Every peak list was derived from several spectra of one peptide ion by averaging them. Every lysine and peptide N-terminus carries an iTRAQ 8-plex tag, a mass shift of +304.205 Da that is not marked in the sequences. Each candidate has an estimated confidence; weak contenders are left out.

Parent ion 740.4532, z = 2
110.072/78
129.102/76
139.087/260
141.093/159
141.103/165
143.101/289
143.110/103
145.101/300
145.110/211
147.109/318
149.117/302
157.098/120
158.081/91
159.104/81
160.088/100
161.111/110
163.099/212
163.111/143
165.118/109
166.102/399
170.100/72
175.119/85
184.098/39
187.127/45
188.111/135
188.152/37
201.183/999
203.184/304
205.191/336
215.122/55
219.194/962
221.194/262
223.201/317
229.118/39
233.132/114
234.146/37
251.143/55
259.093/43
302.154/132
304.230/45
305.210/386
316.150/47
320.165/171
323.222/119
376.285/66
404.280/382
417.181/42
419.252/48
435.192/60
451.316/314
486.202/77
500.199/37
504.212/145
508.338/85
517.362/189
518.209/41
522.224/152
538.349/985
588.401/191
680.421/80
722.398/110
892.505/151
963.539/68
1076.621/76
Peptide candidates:
1) VLAPDTAGK, probability 90%
Theoretical neutral mass: 1478.8918 Da; Share of listed intensity explained: 17%; From protein: Lipoprotein NlpE (nlpE, P40710); Species: Escherichia coli; Stretches of unproven order: P4-D5, T6-A7
What each peak is: 305.210 is intact tag, 376.285 is a1, 404.280 is b1, 451.316 is y1, 508.338 is y2, 517.362 is b2, 588.401 is b3, 680.421 is y4, 892.505 is y6, 963.539 is y7, 1076.621 is y8

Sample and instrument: Organism: Escherichia coli. Fragmentation used: HCD.